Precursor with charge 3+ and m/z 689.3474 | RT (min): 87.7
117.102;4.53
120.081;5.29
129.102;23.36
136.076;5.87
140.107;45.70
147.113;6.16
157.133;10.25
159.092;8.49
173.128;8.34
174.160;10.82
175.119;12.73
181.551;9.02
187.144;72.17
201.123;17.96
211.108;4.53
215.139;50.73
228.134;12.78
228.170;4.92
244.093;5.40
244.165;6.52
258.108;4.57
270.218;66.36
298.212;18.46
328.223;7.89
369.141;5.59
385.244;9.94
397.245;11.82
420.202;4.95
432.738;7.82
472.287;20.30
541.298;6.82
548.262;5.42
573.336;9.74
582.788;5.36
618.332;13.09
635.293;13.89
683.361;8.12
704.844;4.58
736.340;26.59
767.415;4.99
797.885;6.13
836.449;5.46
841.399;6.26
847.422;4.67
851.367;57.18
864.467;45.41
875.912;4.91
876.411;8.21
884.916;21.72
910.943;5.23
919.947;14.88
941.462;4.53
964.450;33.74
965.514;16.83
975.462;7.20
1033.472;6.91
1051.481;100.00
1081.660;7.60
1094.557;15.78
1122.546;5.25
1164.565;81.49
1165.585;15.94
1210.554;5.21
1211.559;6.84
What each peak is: 175.119: y1, 472.287: y4, 573.336: y5, 767.415: y7, 864.467: y8, 432.738: y8++, 965.514: y9, 1094.557: y10, 1165.585: y11, 704.844: y13++, 841.399: y15++, 884.916: y16++, 941.462: y17++, 298.212: b2, 385.244: b3, 797.885: b14++, 228.134: y4-NH3++, 875.912: y16-H2O++, 157.133: a1, 270.218: a2, 159.092: Imm-W, 876.411: y16-H2O++ 13C
Call: K(prop)LSSWDQAETPGHTPSLR, good, 90%
Molecular formula: C90H140N26O30
Calculated monoisotopic mass: 2065.0229 Da
Bonds covered: 12 of 17
Protein: Splicing factor 3B subunit 1 (SF3B1, O75533)
Residues: 214-231
Organism: Homo sapiens
Precursor neutral mass: 2065.020 Da

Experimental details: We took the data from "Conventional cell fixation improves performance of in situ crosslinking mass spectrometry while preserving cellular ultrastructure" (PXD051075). The study's record names Escherichia coli and Homo sapiens. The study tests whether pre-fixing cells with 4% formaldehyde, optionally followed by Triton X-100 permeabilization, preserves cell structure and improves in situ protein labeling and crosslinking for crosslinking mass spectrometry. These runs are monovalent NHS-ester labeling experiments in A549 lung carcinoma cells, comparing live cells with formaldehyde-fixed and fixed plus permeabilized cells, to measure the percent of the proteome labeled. Sample conditions: strain: A549; material: cells; treatment: 4% formaldehyde fixation; dose: 1 mM labeling reagent; time: 30 min labeling; medium: Ham's F-12K with 10% FBS. Peptides were generated by digestion with trypsin. Mass spectrometer: Orbitrap Eclipse. Fragmentation method: HCD.